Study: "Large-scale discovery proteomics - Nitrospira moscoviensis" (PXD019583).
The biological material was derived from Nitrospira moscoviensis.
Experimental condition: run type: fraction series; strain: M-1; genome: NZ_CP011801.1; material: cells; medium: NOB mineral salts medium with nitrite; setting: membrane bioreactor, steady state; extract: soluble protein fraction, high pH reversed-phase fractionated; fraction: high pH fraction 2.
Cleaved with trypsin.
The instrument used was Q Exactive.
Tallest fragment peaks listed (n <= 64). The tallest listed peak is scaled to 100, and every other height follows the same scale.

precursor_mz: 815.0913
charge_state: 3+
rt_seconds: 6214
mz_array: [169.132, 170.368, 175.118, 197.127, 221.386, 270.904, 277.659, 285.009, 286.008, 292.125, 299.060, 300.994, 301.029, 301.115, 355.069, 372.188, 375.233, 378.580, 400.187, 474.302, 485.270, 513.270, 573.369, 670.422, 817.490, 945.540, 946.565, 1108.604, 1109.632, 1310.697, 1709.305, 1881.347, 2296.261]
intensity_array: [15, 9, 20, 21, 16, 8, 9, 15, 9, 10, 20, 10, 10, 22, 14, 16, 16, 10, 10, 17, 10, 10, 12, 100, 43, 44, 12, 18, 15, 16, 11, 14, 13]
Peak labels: y6 (670.422), y8 (945.540), y7 (817.490), b4 (301.115), int PV (197.127), y1 (175.118), y9 (1108.604), y4 (474.302), y11 (1310.697), y3 (375.233), a5 (372.188), int PV-CO (169.132), y5 (573.369), int YQ (292.125), a6 (485.270), b6 (513.270), b5 (400.187)
Top hit: AGGDVLALSYWTTYQFPVVVTR (prob. 0.99)
Modifications: none; Elemental formula: C115H171N27O32; Error: -2.6 ppm; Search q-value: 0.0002; Protein match: dTDP-glucose 4,6-dehydratase (rmlB, A0A0K2GGY4); Position in protein: 152-173; Organism: Nitrospira moscoviensis; Observed mass: 2442.252 Da; Order taken from the database: A1-D4, A7-W11, V20-T21